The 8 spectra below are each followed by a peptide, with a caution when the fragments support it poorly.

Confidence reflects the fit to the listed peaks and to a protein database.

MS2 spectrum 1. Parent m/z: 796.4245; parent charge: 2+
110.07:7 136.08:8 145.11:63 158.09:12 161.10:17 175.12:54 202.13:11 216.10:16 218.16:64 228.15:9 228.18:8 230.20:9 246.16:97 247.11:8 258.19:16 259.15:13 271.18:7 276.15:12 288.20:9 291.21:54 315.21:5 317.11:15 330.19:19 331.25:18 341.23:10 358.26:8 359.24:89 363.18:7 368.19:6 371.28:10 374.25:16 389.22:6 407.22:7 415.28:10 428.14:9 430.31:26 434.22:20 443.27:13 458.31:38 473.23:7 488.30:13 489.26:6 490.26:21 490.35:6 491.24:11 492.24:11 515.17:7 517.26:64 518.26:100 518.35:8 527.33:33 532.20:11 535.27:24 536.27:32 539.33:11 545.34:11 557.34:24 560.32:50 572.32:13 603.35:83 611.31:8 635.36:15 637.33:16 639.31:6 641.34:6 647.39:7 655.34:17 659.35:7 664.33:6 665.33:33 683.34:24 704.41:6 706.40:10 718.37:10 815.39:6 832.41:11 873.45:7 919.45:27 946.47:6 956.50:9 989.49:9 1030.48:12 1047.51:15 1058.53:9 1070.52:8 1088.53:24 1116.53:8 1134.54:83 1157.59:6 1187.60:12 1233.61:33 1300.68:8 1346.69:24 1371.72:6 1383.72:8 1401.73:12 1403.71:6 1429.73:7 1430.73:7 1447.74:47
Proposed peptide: (+144.10)-TLVSQSNDLSS(+27.99)LR
Estimated confidence: 0.45
Competing matches: (+144.10)-TLVSQSNDLS(+27.99)SLR (prob. 0.45)
These differ only in where the modification sits.
Peak assignments (best match):
- 145.11: tag ion
- 158.09: y1-NH3
- 175.12: y1
- 216.10: int SQ
- 218.16: a1
- 246.16: b1
- 271.18: y2-NH3
- 288.20: y2
- 317.11: int SND
- 331.25: a2
- 341.23: b2-H2O
- 359.24: b2
- 430.31: a3
- 458.31: b3
- 473.23: y4-NH3
- 490.26: y4
- 527.33: b4-H2O
- 545.34: b4
- 603.35: y5
- 718.37: y6
- 815.39: y7-NH3
- 832.41: y7
- 919.45: y8
- 989.49: b8
- 1030.48: y9-NH3
- 1047.51: y9
- 1116.53: y10-H2O
- 1134.54: y10
- 1233.61: y11
- 1346.69: y12

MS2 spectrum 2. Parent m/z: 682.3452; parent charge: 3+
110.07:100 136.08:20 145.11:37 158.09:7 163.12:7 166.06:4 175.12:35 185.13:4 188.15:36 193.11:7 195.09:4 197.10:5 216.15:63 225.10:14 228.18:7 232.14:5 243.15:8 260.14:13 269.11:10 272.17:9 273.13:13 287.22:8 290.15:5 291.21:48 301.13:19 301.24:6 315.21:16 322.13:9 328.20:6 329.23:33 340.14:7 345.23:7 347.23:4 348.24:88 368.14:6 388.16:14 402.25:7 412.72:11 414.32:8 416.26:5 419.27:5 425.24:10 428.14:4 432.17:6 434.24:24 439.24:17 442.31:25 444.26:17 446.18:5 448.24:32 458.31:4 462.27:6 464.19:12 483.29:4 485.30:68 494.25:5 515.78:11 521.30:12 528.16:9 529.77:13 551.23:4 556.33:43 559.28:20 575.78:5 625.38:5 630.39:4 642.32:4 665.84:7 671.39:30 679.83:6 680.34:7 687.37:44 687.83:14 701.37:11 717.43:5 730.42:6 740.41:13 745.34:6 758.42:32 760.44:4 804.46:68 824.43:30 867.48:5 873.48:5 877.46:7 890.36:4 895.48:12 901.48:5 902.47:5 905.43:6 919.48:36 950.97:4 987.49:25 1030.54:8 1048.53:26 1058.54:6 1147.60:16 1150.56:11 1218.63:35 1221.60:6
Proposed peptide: (+144.10)-ALLNN(+0.98)SHYYHMAHGK(+144.10)
Estimated confidence: 0.85
Competing matches: (+144.10)-ALLN(+0.98)NSHYYHMAHGK(+144.10) (prob. 0.10)
These differ only in where the modification sits.
Peak assignments (best match):
- 110.07: imm. H
- 136.08: imm. Y
- 145.11: tag ion
- 188.15: a1
- 195.09: int HG
- 197.10: int SH-CO
- 216.15: b1
- 225.10: int SH
- 243.15: y3(2+)
- 269.11: int HM
- 273.13: int HY-CO
- 291.21: y1
- 301.13: int HY
- 301.24: a2
- 329.23: b2
- 340.14: int HMA
- 348.24: y2
- 388.16: int SHY
- 412.72: y6(2+)
- 414.32: a3
- 432.17: int YHM
- 439.24: b7-H2O(2+)
- 442.31: b3
- 448.24: b7(2+)
- 464.19: int HYY
- 485.30: y3
- 494.25: y7(2+)
- 529.77: b8(2+)
- 551.23: int SHYY
- 575.78: y8(2+)
- 671.39: b5
- 679.83: b10(2+)
- 680.34: b10(2+)+i
- 687.37: y5
- 687.83: y10(2+)
- 730.42: a6
- 740.41: b6-H2O
- 758.42: b6
- 824.43: y6
- 867.48: a7
- 877.46: b7-H2O
- 895.48: b7
- 987.49: y7
- 1030.54: a8
- 1058.54: b8
- 1150.56: y8
- 1221.60: b9

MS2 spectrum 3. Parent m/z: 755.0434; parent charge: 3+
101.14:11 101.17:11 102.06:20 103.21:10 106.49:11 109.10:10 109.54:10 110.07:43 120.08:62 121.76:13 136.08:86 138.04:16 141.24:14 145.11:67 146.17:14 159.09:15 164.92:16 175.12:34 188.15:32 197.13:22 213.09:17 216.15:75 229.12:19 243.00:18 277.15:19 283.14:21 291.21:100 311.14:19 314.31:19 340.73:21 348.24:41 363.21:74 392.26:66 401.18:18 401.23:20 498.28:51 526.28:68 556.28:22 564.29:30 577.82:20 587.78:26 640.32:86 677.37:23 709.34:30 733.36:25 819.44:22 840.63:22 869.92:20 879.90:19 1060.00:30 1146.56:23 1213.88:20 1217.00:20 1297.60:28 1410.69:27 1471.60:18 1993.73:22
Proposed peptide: (+144.10)-AFYNNVLGEYEEYITK(+144.10), carrying a sodium ion in place of a proton (+21.982 Da) at an undetermined site
Estimated confidence: 0.90
Competing matches: none
Peak assignments:
- 102.06: imm. E
- 120.08: imm. F
- 136.08: imm. Y
- 145.11: tag ion
- 188.15: a1
- 216.15: b1
- 277.15: int YI
- 283.14: int FY-CO
- 291.21: y1
- 311.14: int FY
- 363.21: b2
- 392.26: y2
- 498.28: a3
- 526.28: b3
- 556.28: y7(2+)
- 640.32: b4
- 819.44: y5
- 1297.60: y9
- 1410.69: y10

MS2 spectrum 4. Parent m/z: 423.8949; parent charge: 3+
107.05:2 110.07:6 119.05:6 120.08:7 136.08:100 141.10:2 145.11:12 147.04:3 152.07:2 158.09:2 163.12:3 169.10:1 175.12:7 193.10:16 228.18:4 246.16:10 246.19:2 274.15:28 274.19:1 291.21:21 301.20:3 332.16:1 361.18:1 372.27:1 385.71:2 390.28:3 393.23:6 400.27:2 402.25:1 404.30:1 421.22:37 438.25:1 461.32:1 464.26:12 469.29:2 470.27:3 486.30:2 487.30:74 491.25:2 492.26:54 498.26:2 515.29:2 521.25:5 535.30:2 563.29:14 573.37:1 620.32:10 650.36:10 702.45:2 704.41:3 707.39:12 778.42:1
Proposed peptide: (+144.10)-EFAAGYN(-17.03)VK(+144.10)
Estimated confidence: 0.75
Competing matches: none
Peak assignments:
- 120.08: imm. F
- 136.08: imm. Y
- 145.11: tag ion
- 246.16: a1
- 274.15: b1
- 274.19: y1-NH3
- 291.21: y1
- 372.27: y2-H2O
- 390.28: y2
- 393.23: a2
- 421.22: b2
- 464.26: a3
- 469.29: y3-H2O
- 470.27: y3-NH3
- 487.30: y3
- 492.26: b3
- 535.30: a4
- 563.29: b4
- 620.32: b5
- 650.36: y4
- 707.39: y5
- 778.42: y6

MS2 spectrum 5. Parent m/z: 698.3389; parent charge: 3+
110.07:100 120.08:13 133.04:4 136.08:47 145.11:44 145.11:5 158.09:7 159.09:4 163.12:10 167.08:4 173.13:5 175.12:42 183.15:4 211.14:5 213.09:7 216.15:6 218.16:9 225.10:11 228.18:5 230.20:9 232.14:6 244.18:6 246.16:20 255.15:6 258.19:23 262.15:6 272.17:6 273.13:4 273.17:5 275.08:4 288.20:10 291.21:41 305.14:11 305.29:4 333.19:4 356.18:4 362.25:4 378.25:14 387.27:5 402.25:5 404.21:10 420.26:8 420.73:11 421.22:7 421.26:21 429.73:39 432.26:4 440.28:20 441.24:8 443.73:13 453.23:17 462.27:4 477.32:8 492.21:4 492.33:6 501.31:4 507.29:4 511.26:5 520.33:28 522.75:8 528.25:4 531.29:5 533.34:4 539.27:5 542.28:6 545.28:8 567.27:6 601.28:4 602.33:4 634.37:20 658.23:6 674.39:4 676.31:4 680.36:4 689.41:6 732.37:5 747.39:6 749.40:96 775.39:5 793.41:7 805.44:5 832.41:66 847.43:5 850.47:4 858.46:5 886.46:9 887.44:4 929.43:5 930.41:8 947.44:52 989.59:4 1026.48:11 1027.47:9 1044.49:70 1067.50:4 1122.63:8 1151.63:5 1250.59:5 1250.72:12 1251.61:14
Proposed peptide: (+144.10)-LYVNDHYPN(+0.98)GNC(+57.02)NVLR
Estimated confidence: 0.90
Competing matches: none
Peak assignments:
- 110.07: imm. H
- 133.04: imm. C(cam)
- 136.08: imm. Y
- 145.11: tag ion
- 158.09: y1-NH3
- 175.12: y1
- 213.09: int PN(+0.98)
- 230.20: a1
- 258.19: b1
- 275.08: int NC(+57.02)
- 288.20: y2
- 387.27: y3
- 421.26: b2
- 443.73: b6(2+)
- 492.21: int YVND
- 492.33: a3
- 501.31: y4
- 520.33: b3
- 522.75: y9(2+)
- 634.37: b4
- 658.23: int PN(+0.98)GNC(+57.02)N
- 732.37: b5-NH3
- 749.40: b5
- 775.39: y6
- 832.41: y7
- 858.46: a6
- 886.46: b6
- 930.41: y8-NH3
- 947.44: y8
- 1027.47: y9-NH3
- 1044.49: y9

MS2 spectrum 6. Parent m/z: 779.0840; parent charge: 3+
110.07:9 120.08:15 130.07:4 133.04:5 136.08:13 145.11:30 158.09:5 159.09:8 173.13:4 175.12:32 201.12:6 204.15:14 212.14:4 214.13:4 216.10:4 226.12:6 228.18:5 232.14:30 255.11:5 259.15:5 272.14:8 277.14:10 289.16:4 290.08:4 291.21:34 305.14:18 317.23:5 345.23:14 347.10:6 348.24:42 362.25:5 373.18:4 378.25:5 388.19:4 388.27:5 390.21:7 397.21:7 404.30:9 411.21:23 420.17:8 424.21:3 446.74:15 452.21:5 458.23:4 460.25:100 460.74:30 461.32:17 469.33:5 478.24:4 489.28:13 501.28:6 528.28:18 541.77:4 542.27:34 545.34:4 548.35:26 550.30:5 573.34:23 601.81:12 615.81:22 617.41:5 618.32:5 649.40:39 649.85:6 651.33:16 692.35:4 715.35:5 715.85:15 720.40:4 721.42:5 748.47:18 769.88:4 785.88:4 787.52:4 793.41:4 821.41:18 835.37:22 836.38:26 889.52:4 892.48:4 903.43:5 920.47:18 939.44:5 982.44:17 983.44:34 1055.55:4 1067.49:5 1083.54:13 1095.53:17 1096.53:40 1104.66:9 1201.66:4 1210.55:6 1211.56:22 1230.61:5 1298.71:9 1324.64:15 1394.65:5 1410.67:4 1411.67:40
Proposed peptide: (+144.10)-C(+57.02)DK(+144.10)EVYFAERVTSLGK(+144.10) picked at isotope +1
Estimated confidence: 0.99
Competing matches: none
Peak assignments:
- 120.08: imm. F
- 133.04: imm. C(cam)
- 136.08: imm. Y
- 145.11: tag ion
- 277.14: a1
- 291.21: y1
- 305.14: b1
- 348.24: y2
- 411.21: b4(2+)
- 420.17: b2
- 460.74: b5(2+)
- 461.32: y3
- 542.27: b6(2+)
- 548.35: y4
- 615.81: b7(2+)
- 649.40: y5
- 651.33: b8(2+)
- 715.85: b9(2+)
- 748.47: y6
- 793.41: a4
- 821.41: b4
- 892.48: a5
- 920.47: b5
- 1055.55: a6
- 1083.54: b6
- 1104.66: y9
- 1230.61: b7

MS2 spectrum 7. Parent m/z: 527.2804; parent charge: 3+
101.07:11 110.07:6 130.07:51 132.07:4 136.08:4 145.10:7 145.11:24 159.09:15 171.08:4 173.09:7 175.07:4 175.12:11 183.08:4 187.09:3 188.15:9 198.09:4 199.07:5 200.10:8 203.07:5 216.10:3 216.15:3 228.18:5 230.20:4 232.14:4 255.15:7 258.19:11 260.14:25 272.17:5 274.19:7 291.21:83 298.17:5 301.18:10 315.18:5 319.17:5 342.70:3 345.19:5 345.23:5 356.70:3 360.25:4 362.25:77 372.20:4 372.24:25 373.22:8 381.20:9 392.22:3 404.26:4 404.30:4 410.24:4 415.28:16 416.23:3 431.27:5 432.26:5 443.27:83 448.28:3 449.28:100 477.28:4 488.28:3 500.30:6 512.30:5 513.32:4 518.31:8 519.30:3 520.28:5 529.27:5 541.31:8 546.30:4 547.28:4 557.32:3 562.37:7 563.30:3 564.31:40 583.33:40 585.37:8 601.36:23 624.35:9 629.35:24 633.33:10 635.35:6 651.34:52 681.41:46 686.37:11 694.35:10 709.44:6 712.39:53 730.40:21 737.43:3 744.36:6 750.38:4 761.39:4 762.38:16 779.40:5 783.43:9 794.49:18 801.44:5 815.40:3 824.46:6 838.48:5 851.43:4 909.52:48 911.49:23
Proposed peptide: (+144.10)-INAWTAQSN(+0.98)SAK(+144.10)
Estimated confidence: 0.99
Competing matches: none
Peak assignments:
- 101.07: imm. Q
- 145.10: int TA-CO
- 145.11: tag ion
- 159.09: imm. W
- 173.09: int TA
- 175.07: int SN(+0.98)-CO
- 198.09: int QS-H2O
- 200.10: int AQ
- 203.07: int SN(+0.98)
- 216.10: int QS
- 230.20: a1
- 258.19: b1
- 274.19: y1-NH3
- 291.21: y1
- 345.23: y2-NH3
- 362.25: y2
- 372.24: b2
- 381.20: y6-H2O(2+)
- 415.28: a3
- 431.27: y3-H2O
- 432.26: y3-NH3
- 443.27: b3
- 449.28: y3
- 546.30: y4-H2O
- 547.28: y4-NH3
- 564.31: y4
- 601.36: a4
- 629.35: b4
- 651.34: y5
- 712.39: b5-H2O
- 730.40: b5
- 761.39: y6-H2O
- 762.38: y6-NH3
- 779.40: y6
- 783.43: b6-H2O
- 801.44: b6
- 911.49: b7-H2O

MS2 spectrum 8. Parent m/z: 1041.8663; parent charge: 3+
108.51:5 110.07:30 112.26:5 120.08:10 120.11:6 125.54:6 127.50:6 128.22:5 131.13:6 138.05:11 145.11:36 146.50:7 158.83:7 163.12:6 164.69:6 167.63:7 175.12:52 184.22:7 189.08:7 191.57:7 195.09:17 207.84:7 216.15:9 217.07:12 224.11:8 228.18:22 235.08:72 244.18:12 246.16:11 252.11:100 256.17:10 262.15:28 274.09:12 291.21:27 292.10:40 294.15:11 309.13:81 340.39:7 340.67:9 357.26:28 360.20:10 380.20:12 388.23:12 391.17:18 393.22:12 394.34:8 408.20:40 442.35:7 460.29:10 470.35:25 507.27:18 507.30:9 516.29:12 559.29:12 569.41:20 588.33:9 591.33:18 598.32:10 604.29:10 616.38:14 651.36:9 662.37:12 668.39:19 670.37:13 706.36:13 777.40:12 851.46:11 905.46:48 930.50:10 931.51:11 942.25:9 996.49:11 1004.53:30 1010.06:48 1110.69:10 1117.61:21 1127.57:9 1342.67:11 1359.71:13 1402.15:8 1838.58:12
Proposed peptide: NHGVVMPDANK(+144.10)ENTLNQLVGAAFGAAGQR
Estimated confidence: 0.90
Competing matches: none
Peak assignments:
- 110.07: imm. H
- 120.08: imm. F
- 145.11: tag ion
- 175.12: y1
- 195.09: int HG
- 224.11: a2
- 235.08: b2-NH3
- 252.11: b2
- 256.17: int GVV
- 292.10: b3-NH3
- 294.15: int HGV
- 309.13: b3
- 360.20: y3
- 380.20: a4
- 391.17: b4-NH3
- 393.22: int HGVV
- 408.20: b4
- 507.27: b5
- 516.29: int NK(+144.10)E
- 559.29: y6
- 670.37: int PDANK(+144.10)
- 706.36: y7
- 777.40: y8
- 905.46: y10
- 1004.53: y11
- 1117.61: y12
- 1342.67: y14-NH3
- 1359.71: y14

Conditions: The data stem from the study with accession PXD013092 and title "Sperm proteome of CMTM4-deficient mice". Species: Mus musculus. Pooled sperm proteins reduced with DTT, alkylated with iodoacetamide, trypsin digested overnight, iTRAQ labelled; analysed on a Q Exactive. Experimental condition: material: sperm; itraq mix: Cmtm4 knockout and wild type. Proteins were proteolysed with trypsin. What were the spectra measured on? Q Exactive.